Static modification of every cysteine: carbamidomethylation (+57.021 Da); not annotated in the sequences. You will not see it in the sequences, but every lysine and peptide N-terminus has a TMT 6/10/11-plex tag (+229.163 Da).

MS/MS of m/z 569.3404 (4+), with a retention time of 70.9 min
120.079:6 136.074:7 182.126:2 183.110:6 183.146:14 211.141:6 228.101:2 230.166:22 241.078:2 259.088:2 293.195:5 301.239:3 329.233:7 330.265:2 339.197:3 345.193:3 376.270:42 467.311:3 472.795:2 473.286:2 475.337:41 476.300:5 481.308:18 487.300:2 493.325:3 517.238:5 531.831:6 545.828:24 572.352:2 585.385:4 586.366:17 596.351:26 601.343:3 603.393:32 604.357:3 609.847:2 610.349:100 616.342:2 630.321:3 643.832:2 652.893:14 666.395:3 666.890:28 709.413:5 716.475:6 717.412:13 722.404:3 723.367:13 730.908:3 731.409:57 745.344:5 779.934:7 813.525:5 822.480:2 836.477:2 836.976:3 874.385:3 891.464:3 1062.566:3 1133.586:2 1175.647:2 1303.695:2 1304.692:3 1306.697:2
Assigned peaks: y1 = 376.270, y2 = 475.337, y3 = 603.393, y4 = 716.475, y5 = 813.525, b1 = 329.233, b2 = 476.300, b3 = 604.357, b4 2+ = 481.308, b5 2+ = 545.828, b6 2+ = 610.349, b7 2+ = 666.890, b8 2+ = 731.409, b9 2+ = 779.934, b10 2+ = 836.477, y3-H2O = 585.385, y3-NH3 = 586.366, b4-NH3 2+ = 472.795, b6-H2O 2+ = 601.343, b8-H2O 2+ = 722.404, a1 = 301.239, int(PL-CO) = 183.146, int(PL) = 211.141, int(EE-H2O) = 241.078, int(EE) = 259.088, int(PLQ) = 339.197, int(KE) = 487.300, int(KEE) = 616.342, imm F = 120.079, cleaved tag = 230.166, b10 2+ 13C = 836.976
Possible peptides:
- VFQKEEIEPLQVK [confident, 99%]
Modified residues: only the fixed ones | Precursor error: -12.2 ppm | Share of listed intensity explained: 75% | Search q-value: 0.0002 | Protein match: Dystonin (Dst, Q91ZU6) | Protein positions: 5257-5269 | Taxon: Mus musculus | Observed mass: 2273.332 Da | Residues the ladder does not order: none

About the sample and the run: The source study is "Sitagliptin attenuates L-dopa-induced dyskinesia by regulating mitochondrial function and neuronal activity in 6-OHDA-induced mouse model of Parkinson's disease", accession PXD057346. Species of origin: Mus musculus. Recorded for this sample: run type: fraction series; material: striatum; mixed conditions: vehicle + L-dopa and sitagliptin + L-dopa; fraction: fraction 09. The peptides come from proteins digested with trypsin. Acquired on Orbitrap Exploris 240 with HCD.